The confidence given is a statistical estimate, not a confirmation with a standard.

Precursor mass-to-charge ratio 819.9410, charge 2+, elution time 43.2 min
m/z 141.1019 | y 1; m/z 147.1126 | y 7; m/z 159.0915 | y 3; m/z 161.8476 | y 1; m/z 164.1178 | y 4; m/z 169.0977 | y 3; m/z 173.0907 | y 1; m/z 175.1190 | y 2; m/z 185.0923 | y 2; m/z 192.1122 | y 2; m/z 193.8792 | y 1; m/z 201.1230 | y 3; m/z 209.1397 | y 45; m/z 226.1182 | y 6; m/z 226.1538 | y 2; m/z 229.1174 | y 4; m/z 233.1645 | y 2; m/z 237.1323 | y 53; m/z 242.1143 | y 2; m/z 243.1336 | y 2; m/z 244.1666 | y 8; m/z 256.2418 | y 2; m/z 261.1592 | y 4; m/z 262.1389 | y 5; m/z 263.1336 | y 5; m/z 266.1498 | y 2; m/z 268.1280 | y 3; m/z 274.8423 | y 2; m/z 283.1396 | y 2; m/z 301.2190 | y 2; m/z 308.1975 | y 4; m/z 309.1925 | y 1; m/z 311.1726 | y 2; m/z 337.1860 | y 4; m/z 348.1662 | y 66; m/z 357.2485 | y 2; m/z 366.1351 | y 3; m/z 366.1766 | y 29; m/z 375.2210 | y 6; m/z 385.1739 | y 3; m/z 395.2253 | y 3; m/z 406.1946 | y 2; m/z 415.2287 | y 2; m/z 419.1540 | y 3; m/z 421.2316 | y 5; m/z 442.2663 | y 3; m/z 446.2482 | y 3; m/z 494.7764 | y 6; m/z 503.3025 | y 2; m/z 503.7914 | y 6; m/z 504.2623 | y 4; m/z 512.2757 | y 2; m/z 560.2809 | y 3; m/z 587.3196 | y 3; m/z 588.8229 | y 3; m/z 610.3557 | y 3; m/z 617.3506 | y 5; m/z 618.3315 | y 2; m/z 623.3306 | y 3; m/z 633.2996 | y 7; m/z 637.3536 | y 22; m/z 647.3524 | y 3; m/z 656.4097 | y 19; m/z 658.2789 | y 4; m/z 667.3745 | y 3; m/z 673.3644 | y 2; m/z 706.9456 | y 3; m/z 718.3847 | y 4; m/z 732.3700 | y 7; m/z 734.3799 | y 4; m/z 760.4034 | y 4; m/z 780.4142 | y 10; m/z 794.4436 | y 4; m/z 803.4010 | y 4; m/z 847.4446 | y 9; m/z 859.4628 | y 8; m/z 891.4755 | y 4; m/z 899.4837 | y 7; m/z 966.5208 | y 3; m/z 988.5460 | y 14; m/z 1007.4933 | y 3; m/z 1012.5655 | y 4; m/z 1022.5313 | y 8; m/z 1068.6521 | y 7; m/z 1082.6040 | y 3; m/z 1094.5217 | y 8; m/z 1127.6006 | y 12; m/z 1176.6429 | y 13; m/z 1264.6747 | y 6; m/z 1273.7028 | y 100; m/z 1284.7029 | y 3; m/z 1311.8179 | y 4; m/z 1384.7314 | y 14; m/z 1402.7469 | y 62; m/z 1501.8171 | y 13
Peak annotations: [(147.1126, "y1+"), (201.1230, "int. LS"), (209.1397, "a2+"), (229.1174, "int. VE"), (237.1323, "b2+"), (243.1336, "int. LE"), (262.1389, "y2+"), (308.1975, "int. PPL"), (348.1662, "b3-H2O+"), (366.1766, "b3+"), (375.2210, "y3+"), (395.2253, "int. PPLS"), (406.1946, "int. YLE"), (421.2316, "b8-H2O++"), (504.2623, "y4+"), (560.2809, "b5+"), (588.8229, "y10++"), (617.3506, "y5+"), (637.3536, "y11++"), (673.3644, "b6+"), (760.4034, "b7+"), (780.4142, "y6+"), (859.4628, "b8+"), (966.5208, "y8+"), (1022.5313, "b9+"), (1176.6429, "y10+"), (1273.7028, "y11+"), (1384.7314, "y12-H2O+"), (1402.7469, "y12+"), (1501.8171, "y13+")]
Proposed sequence: HVEPPLSVYLELDK (confident)
PTMs: none
Formula: C76H119N17O23
Precursor error: +0.6 ppm
Explained intensity: 66%
Cleavages seen: 13 of 13
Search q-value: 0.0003

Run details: The sample was prepared from Arabidopsis thaliana. Experimental condition: strain: PSB-D cell culture; material: cell suspension culture cells. The digesting enzyme was trypsin. Source instrument: Q Exactive.